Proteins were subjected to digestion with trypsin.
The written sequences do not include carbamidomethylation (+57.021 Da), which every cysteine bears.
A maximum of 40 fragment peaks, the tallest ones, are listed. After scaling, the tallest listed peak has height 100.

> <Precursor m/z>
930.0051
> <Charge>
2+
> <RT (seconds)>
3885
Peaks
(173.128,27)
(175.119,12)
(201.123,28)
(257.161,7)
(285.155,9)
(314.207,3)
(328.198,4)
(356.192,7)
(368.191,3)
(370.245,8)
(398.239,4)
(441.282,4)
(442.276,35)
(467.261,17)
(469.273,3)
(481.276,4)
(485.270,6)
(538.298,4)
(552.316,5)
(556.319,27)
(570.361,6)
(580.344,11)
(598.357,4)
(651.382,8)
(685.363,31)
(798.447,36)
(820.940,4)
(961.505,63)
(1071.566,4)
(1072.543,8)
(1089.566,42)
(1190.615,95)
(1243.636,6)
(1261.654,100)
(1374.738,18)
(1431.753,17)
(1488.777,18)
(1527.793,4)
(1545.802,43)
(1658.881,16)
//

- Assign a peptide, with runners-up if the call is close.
    TVLGGGLATQYIENPAVR | very strong, 99%

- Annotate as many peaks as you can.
  y11 (1261.654), y10 (1190.615), y8 (961.505), y15 (1545.802), y9 (1089.566), y7 (798.447), y4 (442.276), y6 (685.363), b2 (201.123), y5 (556.319), a2 (173.128), y14 (1488.777), y12 (1374.738), y13 (1431.753), b6-18 (467.261), y16 (1658.881), y1 (175.119), b7-18 (580.344), internal LGGG (285.155), y9-17 (1072.543), b8-18 (651.382), y2-17 (257.161), y11-18 (1243.636), b6 (485.270), a7 (570.361), y9-18 (1071.566), b7 (598.357), y15-18 (1527.793), y3-17 (328.198), y16-18^2 (820.940), b3 (314.207)

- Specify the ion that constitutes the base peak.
  Ion: y11. m/z: 1261.654. Corresponds to the last 11 residues (ATQYIENPAVR), charge 1+.

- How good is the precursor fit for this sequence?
  Calculated m/z: 930.0047; error: +0.4 ppm.